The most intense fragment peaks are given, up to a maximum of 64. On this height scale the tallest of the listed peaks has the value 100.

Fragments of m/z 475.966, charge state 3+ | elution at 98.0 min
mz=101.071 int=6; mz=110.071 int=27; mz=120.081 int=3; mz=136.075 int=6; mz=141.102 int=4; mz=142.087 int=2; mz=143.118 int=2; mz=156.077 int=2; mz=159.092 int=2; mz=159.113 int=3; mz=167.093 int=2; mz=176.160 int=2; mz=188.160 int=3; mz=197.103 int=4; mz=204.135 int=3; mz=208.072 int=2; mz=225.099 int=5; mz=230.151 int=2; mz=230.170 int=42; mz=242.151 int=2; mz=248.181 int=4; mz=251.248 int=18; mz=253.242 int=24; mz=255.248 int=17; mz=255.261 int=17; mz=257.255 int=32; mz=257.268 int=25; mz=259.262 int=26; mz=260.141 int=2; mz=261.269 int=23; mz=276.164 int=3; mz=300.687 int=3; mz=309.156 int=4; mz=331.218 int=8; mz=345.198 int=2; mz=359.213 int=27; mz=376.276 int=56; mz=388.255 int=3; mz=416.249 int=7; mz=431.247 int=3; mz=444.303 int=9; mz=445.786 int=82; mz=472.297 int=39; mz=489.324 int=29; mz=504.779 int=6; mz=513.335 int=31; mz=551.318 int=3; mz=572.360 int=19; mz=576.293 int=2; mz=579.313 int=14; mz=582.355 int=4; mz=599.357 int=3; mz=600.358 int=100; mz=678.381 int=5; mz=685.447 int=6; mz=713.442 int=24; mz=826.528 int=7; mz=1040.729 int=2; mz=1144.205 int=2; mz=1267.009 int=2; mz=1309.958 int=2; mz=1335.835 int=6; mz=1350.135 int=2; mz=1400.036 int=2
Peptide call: [+229.1629]-ELQLLSHK[+229.1629], 99%
PTMs: a TMT 6/10/11-plex tag on the N-terminus and a TMT 6/10/11-plex tag on K8 | Formula: C59[13C]8H114N14[15N]2O17 | Monoisotopic mass: 1424.8757 Da | Intensity explained: 50% | From protein: Uncharacterized protein (MGAL_10B041617, A0A8B6ETW6) | Residues: 91-98 | Observed mass: 1424.876 Da | Order not fixed by the main ion series: none
Ions assigned: Q immonium = 101.071; H immonium = 110.071; internal-SH-CO = 197.103; internal-SH = 225.099; tag ion = 230.170; internal-LQ = 242.151; y(3)^2 = 300.687; a(1) = 331.218; b(1) = 359.213; y(1) = 376.276; a(2) = 444.303; b(2) = 472.297; y(2) = 513.335; a(3) = 572.360; y(3)-H2O = 582.355; b(3) = 600.358; a(4) = 685.447; b(4) = 713.442; b(5) = 826.528

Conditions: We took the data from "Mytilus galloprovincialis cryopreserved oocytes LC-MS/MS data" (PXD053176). Organism: Mytilus galloprovincialis. Experimental condition: material: oocytes; multiplexed conditions: seawater control, DMSO 1.5 M, ethylene glycol 1.5 M, each cryoprotectant with flash freezing or monitored slow freezing; fraction: 6. Enzyme used for proteolysis: trypsin. Acquisition was done on LTQ Orbitrap Elite.